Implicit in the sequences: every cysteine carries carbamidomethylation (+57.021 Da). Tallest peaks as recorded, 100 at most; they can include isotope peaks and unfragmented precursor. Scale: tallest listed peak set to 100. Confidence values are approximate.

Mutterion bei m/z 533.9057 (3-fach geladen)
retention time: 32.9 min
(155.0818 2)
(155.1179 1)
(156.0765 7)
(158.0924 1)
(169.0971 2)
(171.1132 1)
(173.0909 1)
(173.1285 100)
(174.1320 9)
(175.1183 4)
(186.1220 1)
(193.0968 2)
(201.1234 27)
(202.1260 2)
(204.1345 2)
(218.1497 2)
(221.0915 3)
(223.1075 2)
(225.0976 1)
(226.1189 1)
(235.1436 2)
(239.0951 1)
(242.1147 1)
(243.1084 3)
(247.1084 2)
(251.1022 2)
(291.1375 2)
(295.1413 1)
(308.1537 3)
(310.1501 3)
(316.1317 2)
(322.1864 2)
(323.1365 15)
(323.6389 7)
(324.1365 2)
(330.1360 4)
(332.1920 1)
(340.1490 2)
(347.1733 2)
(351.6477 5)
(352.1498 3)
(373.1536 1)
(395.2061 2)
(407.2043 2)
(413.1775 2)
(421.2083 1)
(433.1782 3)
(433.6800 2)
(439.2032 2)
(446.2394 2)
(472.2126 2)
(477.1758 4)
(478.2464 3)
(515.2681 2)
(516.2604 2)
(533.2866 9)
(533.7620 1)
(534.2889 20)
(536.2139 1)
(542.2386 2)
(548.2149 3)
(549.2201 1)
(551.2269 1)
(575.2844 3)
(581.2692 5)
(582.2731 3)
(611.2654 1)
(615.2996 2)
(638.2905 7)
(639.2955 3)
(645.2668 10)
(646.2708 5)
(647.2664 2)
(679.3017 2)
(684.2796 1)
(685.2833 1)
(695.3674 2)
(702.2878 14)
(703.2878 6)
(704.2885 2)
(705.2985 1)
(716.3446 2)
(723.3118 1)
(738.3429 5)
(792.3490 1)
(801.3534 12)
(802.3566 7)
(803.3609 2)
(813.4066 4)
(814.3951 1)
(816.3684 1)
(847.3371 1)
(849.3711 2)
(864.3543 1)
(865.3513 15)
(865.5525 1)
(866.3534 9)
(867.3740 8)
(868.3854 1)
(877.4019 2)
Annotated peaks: y1+ +R (175.12), y3+ +YG (395.21), y4+ +M(+15.99) (542.24), y5+ +H (679.30), y5++ (340.15), y7+ +PT (877.40), y7++ (439.20), b2+ +TA (173.09), b3+ +H (310.15), b6+ +SYY (723.31), y1-NH3+ (158.09), y5-CH4SO+ (615.30), y5-CH4SO++ (308.15), y6-CH4SO+ (716.34), y7-CH4SO++ (407.20), b2-H2O+ (155.08)
Likeliest peptide: TAHSYYPTHM(+15.99)YGR (0.70); else none of these (0.30)

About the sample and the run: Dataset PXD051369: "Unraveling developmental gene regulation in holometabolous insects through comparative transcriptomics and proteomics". The sample comes from Bombyx mori. Experimental condition: material: whole animal; time: egg, freshly laid (white); stage: egg. Enzyme used for proteolysis: trypsin. Recorded with HCD fragmentation (instrument: Orbitrap Exploris 480).